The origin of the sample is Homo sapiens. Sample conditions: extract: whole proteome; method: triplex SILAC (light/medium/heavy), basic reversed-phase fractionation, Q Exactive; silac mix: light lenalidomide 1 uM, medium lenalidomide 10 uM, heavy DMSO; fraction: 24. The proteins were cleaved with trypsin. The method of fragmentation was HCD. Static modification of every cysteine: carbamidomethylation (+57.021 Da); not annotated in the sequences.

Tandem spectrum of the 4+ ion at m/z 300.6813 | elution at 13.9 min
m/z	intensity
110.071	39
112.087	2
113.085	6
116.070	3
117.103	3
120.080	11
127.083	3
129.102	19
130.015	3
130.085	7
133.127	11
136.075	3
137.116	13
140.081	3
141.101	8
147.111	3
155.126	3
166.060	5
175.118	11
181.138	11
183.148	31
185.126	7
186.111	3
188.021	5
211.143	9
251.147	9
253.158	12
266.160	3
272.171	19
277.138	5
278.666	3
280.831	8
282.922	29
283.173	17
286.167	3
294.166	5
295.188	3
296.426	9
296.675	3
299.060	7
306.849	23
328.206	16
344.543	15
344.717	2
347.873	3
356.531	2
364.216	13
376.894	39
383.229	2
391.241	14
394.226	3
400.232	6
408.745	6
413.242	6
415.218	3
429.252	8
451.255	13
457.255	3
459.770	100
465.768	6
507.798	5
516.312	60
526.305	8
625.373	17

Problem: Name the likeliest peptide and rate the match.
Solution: APLHRPQKPR (confidence 99%)

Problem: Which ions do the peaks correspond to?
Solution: immonium H (110.071), immonium R-NH3 (112.087), a2 (141.101), y1 (175.118), internal PL-CO (183.148), internal PL (211.143), internal LH (251.147), y2 (272.171), y9(4+) (282.922), y9(4+) iso1 (283.173), internal HR (294.166), precursor-NH3(4+) (296.426), precursor-NH3(4+) iso1 (296.675), y7(3+) (306.849), y8(3+) (344.543), y9(3+) (376.894), y6(2+) (391.241), y7-NH3(2+) (451.255), y7(2+) (459.770), y8-NH3(2+) (507.798), y8(2+) (516.312), y5 (625.373)